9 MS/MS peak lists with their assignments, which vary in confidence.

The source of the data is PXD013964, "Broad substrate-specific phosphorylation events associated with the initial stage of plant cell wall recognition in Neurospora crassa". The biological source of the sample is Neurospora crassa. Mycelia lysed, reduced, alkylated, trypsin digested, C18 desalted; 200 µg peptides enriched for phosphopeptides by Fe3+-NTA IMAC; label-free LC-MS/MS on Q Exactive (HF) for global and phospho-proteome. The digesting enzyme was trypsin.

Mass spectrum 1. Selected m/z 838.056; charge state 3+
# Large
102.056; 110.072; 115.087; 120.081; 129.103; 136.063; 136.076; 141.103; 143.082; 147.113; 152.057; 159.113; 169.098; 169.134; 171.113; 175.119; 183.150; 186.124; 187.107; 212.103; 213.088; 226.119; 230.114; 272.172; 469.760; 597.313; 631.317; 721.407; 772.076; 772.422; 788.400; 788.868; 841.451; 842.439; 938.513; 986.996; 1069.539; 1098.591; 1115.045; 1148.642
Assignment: S[Phospho]VGSEGTSNGDHRPLPPLPGQSSR - medium, 65%; else SVGS[Phospho]EGTSNGDHRPLPPLPGQSSR - very low, 20%; else none of these - very low, 15%
Same sequence; the site is what is uncertain.
Source protein: GTP binding protein (bud4, U9W4W6); Location: 340-363; Species: Neurospora crassa; Precursor neutral mass: 2511.146 Da
Fragment matches (first sequence):
  102.056 imm E
  110.072 imm H
  169.098 b2-H3PO4
  175.119 y1
  226.119 b3-H3PO4
  469.760 y9++
  631.317 y6
  721.407 y13++
  841.451 y8
  938.513 y9
  986.996 y19++
  1115.045 y22-NH3++
  1148.642 y11

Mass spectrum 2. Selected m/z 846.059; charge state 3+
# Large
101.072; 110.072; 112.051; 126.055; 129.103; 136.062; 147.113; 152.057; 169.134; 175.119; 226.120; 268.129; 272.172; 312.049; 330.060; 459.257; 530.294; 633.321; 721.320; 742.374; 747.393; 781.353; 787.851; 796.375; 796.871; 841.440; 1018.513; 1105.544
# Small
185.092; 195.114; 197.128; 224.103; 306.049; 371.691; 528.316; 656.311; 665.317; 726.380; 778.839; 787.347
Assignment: VKGDKSEGQDAQGDT[Phospho]VVPDAPQSK - medium, 65%; else VKGDKS[Phospho]EGQDAQGDTVVPDAPQSK - very low, 20%
Same sequence; the site is what is uncertain.
Source protein: KH domain RNA binding protein (NCU09237, Q7SCU3); Location: 76-99; Species: Neurospora crassa; Precursor neutral mass: 2535.155 Da
Fragment matches (first sequence):
  101.072 imm Q
  129.103 y1-H2O
  147.113 y1
  371.691 y7++
  459.257 y4
  528.316 b5
  530.294 y5
  726.380 b7-H2O
  742.374 y7
  841.440 y8

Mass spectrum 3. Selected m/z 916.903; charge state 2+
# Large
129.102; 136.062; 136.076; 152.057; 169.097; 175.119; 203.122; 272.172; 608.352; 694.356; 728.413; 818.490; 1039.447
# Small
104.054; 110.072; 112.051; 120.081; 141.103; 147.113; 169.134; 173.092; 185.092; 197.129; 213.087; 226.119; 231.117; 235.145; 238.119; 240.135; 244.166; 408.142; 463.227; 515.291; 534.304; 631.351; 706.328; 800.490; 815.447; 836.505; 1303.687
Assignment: MVSTGTMT[Phospho]ESPPPVYR - very low, 25%; else MVSTGT[Phospho]MTESPPPVYR - very low, 25%; else MVST[Phospho]GTMTESPPPVYR - very low, 15%; else MVS[Phospho]TGTMTESPPPVYR - very low, 15%; else none of these - very low, 20%
Same sequence; the site is what is uncertain.
Source protein: non-specific serine/threonine protein kinase (stk-38, Q7SBC1); Location: 564-579; Species: Neurospora crassa; Precursor neutral mass: 1831.791 Da
Fragment matches (first sequence):
  104.054 imm M
  136.076 imm Y
  175.119 y1
  203.122 a2
  231.117 b2
  534.304 y4
  631.351 y5
  728.413 y6
  815.447 y7

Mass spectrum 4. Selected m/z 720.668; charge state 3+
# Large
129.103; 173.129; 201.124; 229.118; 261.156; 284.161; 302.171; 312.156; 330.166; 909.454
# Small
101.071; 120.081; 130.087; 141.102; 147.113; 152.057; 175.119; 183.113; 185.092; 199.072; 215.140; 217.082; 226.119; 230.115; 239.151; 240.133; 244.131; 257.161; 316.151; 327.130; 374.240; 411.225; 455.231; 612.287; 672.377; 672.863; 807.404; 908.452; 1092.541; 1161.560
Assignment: DLTVDTQKS[Phospho]PSTGNFDINK - fairly high, 95%
Modified residues: phosphorylation on S9; Explained intensity: 69%; Source protein: Transcription factor BYE1 (NCU05943, Q7S2D5); Location: 411-429; Species: Neurospora crassa; Precursor neutral mass: 2158.982 Da
Fragment matches:
  101.071 imm Q
  120.081 imm F
  129.103 y1-H2O
  130.087 y1-NH3
  147.113 y1
  185.092 internal PS
  199.072 internal DT-H2O
  201.124 a2
  215.140 internal LT
  217.082 internal DT
  229.118 b2
  230.115 internal TQ
  244.131 y2-NH3
  257.161 internal QK
  261.156 y2
  302.171 a3
  312.156 b3-H2O
  316.151 internal TVD
  330.166 b3
  374.240 y3
  411.225 b4-H2O
  807.404 y7
  908.452 y8
  1092.541 y10
  1161.560 y11-H3PO4

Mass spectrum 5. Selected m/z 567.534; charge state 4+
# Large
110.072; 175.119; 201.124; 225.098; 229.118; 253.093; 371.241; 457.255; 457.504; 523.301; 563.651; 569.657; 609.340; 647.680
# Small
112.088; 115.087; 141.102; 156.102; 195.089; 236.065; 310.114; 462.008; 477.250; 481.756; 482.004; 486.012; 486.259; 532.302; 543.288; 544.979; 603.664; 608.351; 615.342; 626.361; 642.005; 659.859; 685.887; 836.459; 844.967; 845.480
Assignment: DIDHGMISVRPPS[Phospho]RPASPVR - very low, 35%; else DIDHGMIS[Phospho]VRPPSRPASPVR - very low, 30%; else DIDHGMISVRPPSRPAS[Phospho]PVR - very low, 25%
Same sequence; the site is what is uncertain.
Source protein: DUF8035 domain-containing protein (NCU00627, Q7SI25); Location: 217-236; Species: Neurospora crassa; Precursor neutral mass: 2266.107 Da
Fragment matches (first sequence):
  110.072 imm H
  112.088 imm R-NH3
  175.119 y1
  195.089 internal HG
  201.124 a2
  225.098 internal DH-CO
  229.118 b2
  253.093 internal DH
  310.114 internal DHG
  371.241 y3
  523.301 y10-H3PO4++
  608.351 y6-H2O
  609.340 y6-NH3
  626.361 y6
  642.005 y17+++
  844.967 y16-H3PO4++

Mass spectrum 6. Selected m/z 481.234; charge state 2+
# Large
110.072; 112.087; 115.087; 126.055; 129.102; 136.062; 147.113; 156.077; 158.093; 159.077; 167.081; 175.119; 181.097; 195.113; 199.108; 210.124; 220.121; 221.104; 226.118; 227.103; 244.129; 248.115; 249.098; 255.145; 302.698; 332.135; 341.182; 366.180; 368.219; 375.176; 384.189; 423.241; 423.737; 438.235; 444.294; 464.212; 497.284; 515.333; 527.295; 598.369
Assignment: QHT[Phospho]AGLVR - high, 99%
Modified residues: phosphorylation on T3; Explained intensity: 31%; Source protein: Sterol 3-beta-glucosyltransferase (apg-12, Q7S1I0); Location: 719-726; Species: Neurospora crassa; Precursor neutral mass: 960.453 Da
Fragment matches:
  110.072 imm H
  112.087 imm R-NH3
  158.093 y1-NH3
  175.119 y1
  248.115 b2-H2O
  249.098 b2-NH3
  368.219 y7-H3PO4++
  444.294 y4
  515.333 y5
  598.369 y6-H3PO4

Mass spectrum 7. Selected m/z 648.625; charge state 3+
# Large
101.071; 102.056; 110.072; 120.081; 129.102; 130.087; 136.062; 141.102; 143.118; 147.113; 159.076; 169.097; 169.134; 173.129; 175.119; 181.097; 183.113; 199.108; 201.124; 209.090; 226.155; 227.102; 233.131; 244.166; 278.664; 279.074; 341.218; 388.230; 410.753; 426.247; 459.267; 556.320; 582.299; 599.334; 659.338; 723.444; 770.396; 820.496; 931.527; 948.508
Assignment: M[Oxidation]LDES[Phospho]PVQPGSPHAVQR - low, 40%; else none of these - low, 60%
Precursor neutral mass: 1942.853 Da
Fragment matches:
  101.071 imm Q
  102.056 imm E
  110.072 imm H
  175.119 y1
  233.131 a2
  948.508 y9

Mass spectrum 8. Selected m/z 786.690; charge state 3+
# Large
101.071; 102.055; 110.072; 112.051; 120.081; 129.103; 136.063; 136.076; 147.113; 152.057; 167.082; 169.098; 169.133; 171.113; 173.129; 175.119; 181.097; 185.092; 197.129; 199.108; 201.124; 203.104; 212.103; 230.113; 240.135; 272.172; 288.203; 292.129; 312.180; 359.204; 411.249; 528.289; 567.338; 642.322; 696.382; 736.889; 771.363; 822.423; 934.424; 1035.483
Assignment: YQIFEGSS[Phospho]PAGGQM[Oxidation]LEGVVHR - medium, 70%; else YQIFEGS[Phospho]SPAGGQM[Oxidation]LEGVVHR - very low, 20%
Same sequence; the site is what is uncertain.
Source protein: INO80 chromatin remodeling complex (NCU01362, Q1K6N4); Location: 436-456; Species: Neurospora crassa; Precursor neutral mass: 2357.048 Da
Fragment matches (first sequence):
  101.071 imm Q
  102.055 imm E
  110.072 imm H
  120.081 imm F
  136.076 imm Y
  175.119 y1
  292.129 b2
  312.180 y2
  411.249 y3
  567.338 y5
  696.382 y6

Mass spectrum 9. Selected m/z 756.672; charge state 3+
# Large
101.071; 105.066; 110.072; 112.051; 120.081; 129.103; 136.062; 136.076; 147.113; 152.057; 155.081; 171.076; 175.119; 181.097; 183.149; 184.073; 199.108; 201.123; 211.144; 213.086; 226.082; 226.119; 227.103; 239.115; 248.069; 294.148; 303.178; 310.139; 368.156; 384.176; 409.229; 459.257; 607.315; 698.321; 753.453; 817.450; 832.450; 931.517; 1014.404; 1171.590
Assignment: SC[Carbamidomethyl]S[Phospho]PNNRTDIPEPIIAEM[Oxidation]K - medium, 75%; else SC[Carbamidomethyl]SPNNRT[Phospho]DIPEPIIAEM[Oxidation]K - very low, 10%; else none of these - very low, 15%
Same sequence; the site is what is uncertain.
Source protein: CBM21 domain-containing protein (NCU08779, U9W3Q8); Location: 155-173; Species: Neurospora crassa; Precursor neutral mass: 2266.994 Da
Fragment matches (first sequence):
  129.103 y1-H2O
  147.113 y1
  248.069 b2
  294.148 y2
  409.229 y7++
  607.315 y5
  753.453 y7-CH4SO
  817.450 y7
  1014.404 b9-H3PO4